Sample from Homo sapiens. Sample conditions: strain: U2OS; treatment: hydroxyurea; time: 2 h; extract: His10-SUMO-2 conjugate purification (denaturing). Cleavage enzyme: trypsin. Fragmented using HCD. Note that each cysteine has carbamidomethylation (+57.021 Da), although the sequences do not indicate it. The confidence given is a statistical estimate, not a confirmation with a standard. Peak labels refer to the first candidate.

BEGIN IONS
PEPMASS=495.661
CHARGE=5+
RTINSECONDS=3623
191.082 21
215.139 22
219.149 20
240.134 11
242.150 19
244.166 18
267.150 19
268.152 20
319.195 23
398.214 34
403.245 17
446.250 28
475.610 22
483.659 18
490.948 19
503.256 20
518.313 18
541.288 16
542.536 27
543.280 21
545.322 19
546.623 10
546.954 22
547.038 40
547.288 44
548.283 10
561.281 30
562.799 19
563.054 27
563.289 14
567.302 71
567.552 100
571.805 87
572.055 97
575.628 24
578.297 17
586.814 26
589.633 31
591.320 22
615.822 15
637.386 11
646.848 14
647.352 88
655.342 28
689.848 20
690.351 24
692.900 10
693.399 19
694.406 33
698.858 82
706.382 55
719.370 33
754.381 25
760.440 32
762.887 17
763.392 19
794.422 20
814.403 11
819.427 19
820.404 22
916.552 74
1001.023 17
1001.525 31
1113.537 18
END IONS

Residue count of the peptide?
20 residues.

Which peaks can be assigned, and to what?
y4	398.214
y5 +Y	561.281
y10 2+	586.814
y11 2+ +H	655.342
y12 2+ +S	698.858
y13 2+ +Q	762.887
y14 2+ +L	819.427
y14 3+	546.623
y15 3+ +E	589.633
b1 +[Carbamyl]-F	191.082
b3 +VR	446.250
b4 +V	545.322
y2-NH3	267.150
y10-NH3 2+	578.297
y12-H2O 2+	689.848
y12-NH3 2+	690.351
y13-NH3 2+	754.381
b6-NH3	820.404
VRVY internal	518.313
RVYE internal	548.283
y13 2+ 13C	763.392

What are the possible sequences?
[Carbamyl]-FVRVYELQSHDRLQVYGGHK
Estimated probability: 99%

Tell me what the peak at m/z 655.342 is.
Ion: y11 2+. m/z: 655.342. Corresponds to the last 11 residues (HDRLQVYGGHK), charge 2+.

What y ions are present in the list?
y4, y5, y10, y11, y12, y13, y14 and y15.